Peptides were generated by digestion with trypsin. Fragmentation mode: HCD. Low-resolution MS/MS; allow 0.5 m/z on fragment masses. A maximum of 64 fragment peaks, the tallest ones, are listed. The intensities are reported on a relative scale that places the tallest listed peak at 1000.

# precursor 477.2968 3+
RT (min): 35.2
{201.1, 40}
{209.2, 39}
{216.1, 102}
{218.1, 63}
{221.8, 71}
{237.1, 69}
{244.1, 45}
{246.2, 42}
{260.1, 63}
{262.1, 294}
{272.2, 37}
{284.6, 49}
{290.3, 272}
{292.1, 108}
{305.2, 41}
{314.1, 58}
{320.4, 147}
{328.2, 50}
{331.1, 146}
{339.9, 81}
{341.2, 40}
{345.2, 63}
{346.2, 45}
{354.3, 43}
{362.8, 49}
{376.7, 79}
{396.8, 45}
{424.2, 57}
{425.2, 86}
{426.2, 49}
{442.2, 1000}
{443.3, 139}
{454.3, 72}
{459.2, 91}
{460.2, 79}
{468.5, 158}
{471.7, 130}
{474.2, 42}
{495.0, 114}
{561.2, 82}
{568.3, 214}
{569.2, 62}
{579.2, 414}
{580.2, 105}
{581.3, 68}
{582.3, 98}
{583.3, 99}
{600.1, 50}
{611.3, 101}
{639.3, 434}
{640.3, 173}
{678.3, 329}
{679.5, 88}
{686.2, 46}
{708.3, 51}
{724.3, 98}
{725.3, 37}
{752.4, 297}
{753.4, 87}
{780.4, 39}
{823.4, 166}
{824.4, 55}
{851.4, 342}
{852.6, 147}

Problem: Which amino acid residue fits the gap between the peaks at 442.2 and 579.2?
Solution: Observed 137.0, residue mass 137.1, matched to histidine (H).

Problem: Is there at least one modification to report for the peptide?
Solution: None to report.

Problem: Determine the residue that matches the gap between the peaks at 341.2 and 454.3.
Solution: The residue matching the gap of 113.1 is leucine or isoleucine (L/I), residue mass 113.1.

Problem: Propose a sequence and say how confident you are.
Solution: RLALNAIVHPAVR - 0.99

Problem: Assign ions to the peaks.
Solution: 345.2 is y3 +AVR | 442.2 is y4 +P | 579.2 is y5 +H | 290.3 is y5^2 | 678.3 is y6 +V | 339.9 is y6^2 | 341.2 is b3 +RLA | 454.3 is b4 +L | 568.3 is b5 +N | 284.6 is b5^2 | 639.3 is b6 +A | 320.4 is b6^2 | 752.4 is b7 +I | 376.7 is b7^2 | 851.4 is b8 +V | 495.0 is b9^2 +H | 424.2 is y4-H2O | 561.2 is y5-H2O | 425.2 is y4-NH3 or y12^3 | 443.3 is y4 M+1 | 569.2 is b5 M+1 | 580.2 is y5 M+1 | 640.3 is b6 M+1 | 679.5 is y6 M+1 | 753.4 is b7 M+1 | 852.6 is b8 M+1

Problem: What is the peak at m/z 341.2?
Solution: m/z 341.2 is labelled b3, which refers to the first 3 residues (RLA), charge 1+.